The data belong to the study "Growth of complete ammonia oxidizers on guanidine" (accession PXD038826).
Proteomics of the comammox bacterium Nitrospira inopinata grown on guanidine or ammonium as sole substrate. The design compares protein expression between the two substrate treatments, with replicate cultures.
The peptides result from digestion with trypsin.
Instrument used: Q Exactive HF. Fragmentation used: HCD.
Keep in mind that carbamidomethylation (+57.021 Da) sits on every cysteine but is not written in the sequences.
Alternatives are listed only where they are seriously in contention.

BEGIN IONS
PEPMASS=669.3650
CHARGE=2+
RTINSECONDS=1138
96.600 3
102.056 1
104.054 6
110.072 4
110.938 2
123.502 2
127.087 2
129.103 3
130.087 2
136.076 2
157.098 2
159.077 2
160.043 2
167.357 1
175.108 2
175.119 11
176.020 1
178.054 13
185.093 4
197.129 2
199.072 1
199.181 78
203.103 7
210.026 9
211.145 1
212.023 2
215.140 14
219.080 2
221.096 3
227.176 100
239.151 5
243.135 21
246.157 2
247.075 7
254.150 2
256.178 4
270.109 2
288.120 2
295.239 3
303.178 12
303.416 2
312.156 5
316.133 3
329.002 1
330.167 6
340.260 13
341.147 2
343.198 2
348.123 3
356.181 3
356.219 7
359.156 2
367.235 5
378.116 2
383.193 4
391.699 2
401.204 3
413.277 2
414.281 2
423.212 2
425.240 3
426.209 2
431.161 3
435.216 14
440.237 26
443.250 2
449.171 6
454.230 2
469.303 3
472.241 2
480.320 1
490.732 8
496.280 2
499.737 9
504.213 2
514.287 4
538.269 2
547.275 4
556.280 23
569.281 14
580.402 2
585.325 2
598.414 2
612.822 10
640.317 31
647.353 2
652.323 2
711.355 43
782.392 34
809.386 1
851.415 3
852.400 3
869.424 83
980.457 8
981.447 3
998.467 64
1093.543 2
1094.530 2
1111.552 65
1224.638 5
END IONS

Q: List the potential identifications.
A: ILLESAAAEHGAR - 0.99

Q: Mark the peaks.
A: 102.056 imm E, 110.072 imm H, 159.077 internal-SA, 175.119 y1, 199.181 a2, 215.140 internal-LE-CO, 227.176 b2, 243.135 internal-LE, 246.157 y2, 270.109 internal-ESA-H2O, 288.120 internal-ESA, 303.178 y3, 312.156 internal-LES-H2O, 330.167 internal-LES, 340.260 b3, 356.181 y7++, 356.219 internal-LLE, 359.156 internal-ESAA, 391.699 y8++, 401.204 internal-LESA, 423.212 y4-NH3, 426.209 y9-H2O++, 435.216 y9++, 440.237 y4, 443.250 internal-LLES, 469.303 b4, 490.732 y10-H2O++, 499.737 y10++, 547.275 y11-H2O++, 556.280 y11++, 569.281 y5, 612.822 y12++, 640.317 y6, 711.355 y7, 782.392 y8, 851.415 y9-H2O, 852.400 y9-NH3, 869.424 y9, 980.457 y10-H2O, 981.447 y10-NH3, 998.467 y10, 1093.543 y11-H2O, 1094.530 y11-NH3, 1111.552 y11, 1224.638 y12

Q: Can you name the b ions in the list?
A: b2, b3 and b4.

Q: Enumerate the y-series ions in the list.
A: y1, y2, y3, y4, y5, y6, y7, y8, y9, y10, y11 and y12.